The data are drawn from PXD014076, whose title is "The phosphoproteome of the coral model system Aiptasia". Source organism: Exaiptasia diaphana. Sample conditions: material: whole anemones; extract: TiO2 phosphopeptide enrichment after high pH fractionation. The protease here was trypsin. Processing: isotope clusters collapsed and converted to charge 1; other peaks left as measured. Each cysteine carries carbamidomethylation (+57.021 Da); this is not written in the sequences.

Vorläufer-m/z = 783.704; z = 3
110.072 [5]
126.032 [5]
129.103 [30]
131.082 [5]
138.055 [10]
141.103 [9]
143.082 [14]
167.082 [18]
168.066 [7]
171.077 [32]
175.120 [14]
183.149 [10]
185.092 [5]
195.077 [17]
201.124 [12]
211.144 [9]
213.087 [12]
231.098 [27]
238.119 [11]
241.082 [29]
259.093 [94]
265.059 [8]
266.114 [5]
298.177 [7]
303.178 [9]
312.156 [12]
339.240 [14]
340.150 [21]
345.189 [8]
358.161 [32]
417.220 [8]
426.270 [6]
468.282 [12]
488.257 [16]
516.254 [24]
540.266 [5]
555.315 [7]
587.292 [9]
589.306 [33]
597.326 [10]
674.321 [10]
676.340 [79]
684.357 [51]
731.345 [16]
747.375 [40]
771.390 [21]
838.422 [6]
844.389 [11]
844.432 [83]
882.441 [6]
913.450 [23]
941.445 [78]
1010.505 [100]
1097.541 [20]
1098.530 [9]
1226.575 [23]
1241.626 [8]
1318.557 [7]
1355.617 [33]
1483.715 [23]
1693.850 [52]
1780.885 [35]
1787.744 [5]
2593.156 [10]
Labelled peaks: SP-H2O internal at 167.08 | y1 at 175.12 | PL-CO internal at 183.15 | SP internal at 185.09 | LS internal at 201.12 | PL internal at 211.14 | a2 at 231.10 | b2-H2O at 241.08 | b2 at 259.09 | PS(ph) internal at 265.06 | LSP internal at 298.18 | y2 at 303.18 | PLK internal at 339.24 | b3-H2O at 340.15 | b3 at 358.16 | y3 at 417.22 | SPLK internal at 426.27 | PLKE internal at 468.28 | y4 at 488.26 | b5-H2O at 540.27 | y5 at 589.31 | PLKEE internal at 597.33 | y6 at 676.34 | PLKEES internal at 684.36 | y7 at 747.38 | y8 at 844.43 | b17-H3PO4++ at 882.44 | y9-H3PO4 at 913.45 | y10-H3PO4 at 1010.51 | y11-H3PO4 at 1097.54 | y12-H3PO4 at 1226.58 | b11 at 1241.63 | y13-H3PO4 at 1355.62 | y14-H3PO4 at 1483.72 | y16-H3PO4 at 1693.85 | y17-H3PO4 at 1780.89
Hits:
* EEVLSPLKEESPS(ph)PASTANQR, almost certain, 99%
PTMs: phosphorylation on S13 | Molecular formula: C95H158N27O40P | Calculated monoisotopic mass: 2348.0897 Da | Matched intensity: 71% | Bond coverage: 11 of 20 | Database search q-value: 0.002 | Observed mass: 2348.090 Da | Order not fixed by the main ion series: L4-S11, P12-S13